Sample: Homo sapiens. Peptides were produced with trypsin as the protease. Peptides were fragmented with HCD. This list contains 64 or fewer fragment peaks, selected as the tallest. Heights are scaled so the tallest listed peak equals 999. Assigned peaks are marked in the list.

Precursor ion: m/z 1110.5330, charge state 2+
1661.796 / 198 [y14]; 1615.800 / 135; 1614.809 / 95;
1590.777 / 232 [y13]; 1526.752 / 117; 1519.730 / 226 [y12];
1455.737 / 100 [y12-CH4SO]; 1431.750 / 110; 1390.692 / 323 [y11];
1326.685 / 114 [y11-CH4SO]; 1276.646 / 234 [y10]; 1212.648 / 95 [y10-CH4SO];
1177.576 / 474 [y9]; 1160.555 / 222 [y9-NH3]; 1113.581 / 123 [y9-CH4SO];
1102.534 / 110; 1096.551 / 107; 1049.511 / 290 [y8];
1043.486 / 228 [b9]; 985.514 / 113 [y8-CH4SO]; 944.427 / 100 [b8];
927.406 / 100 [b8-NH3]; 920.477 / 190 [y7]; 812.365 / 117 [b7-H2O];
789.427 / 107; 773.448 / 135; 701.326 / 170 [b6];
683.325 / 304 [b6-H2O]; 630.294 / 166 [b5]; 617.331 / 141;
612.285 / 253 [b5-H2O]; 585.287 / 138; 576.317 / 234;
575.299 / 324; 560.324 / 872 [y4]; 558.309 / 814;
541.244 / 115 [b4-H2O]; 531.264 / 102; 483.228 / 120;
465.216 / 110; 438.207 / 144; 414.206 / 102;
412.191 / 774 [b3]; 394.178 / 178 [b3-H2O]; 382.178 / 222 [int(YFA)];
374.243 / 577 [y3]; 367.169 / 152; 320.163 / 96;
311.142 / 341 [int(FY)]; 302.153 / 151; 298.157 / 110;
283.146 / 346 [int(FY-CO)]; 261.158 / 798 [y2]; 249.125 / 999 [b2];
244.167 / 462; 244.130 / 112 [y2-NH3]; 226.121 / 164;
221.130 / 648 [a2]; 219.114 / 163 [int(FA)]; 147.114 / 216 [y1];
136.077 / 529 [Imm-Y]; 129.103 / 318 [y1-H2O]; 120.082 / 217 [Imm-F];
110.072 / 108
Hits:
- TFYFAAENVQEM(ox)NVWLNK (firm)
PTMs: oxidation on M12
Monoisotopic mass: 2219.0357 Da
Bonds covered: 14 of 17
Measured neutral mass: 2219.051 Da
Order not shown by the fragments: T1-F2, M12-V14